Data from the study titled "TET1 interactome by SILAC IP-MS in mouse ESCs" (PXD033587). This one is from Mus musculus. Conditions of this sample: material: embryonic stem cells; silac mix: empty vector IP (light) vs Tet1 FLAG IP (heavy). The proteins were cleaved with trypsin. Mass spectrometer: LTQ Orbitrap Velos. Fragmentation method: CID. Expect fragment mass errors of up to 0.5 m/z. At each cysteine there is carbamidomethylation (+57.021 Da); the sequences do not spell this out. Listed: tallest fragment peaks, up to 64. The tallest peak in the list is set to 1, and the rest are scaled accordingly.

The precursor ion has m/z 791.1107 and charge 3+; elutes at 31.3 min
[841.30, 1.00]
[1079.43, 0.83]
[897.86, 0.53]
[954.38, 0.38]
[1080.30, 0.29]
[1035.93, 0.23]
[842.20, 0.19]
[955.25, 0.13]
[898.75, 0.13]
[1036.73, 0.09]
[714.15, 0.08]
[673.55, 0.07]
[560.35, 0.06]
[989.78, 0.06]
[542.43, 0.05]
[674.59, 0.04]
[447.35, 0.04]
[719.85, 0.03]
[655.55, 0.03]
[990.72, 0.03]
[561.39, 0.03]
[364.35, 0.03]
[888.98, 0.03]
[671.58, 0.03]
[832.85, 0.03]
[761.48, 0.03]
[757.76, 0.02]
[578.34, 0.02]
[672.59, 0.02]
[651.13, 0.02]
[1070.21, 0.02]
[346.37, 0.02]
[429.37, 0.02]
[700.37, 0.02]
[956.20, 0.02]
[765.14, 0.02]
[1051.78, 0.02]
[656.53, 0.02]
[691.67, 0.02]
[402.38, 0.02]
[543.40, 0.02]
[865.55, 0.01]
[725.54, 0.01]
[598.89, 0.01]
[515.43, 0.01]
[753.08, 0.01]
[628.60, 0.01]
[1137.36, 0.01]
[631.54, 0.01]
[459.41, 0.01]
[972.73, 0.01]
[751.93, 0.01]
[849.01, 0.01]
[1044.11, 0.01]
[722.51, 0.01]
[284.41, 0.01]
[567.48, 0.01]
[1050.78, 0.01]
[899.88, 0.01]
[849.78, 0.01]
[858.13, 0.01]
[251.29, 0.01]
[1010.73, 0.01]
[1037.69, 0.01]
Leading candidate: TLSYLLPAIVHINHQPFLER(+10)
Reliability: confident, 99%
Next best: -
Calculated mass: 2370.3088 Da; Precursor mass error: +0.6 ppm; Bond coverage: 7 of 19; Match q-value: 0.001
Explained peaks:
* 841.30 = y14++
* 1079.43 = y18++
* 897.86 = y15++
* 954.38 = y16++
* 1035.93 = y17++
* 560.35 = b5-H2O
* 447.35 = b4-H2O
* 719.85 = y18+++
* 671.58 = y5
* 757.76 = y19+++
* 578.34 = b5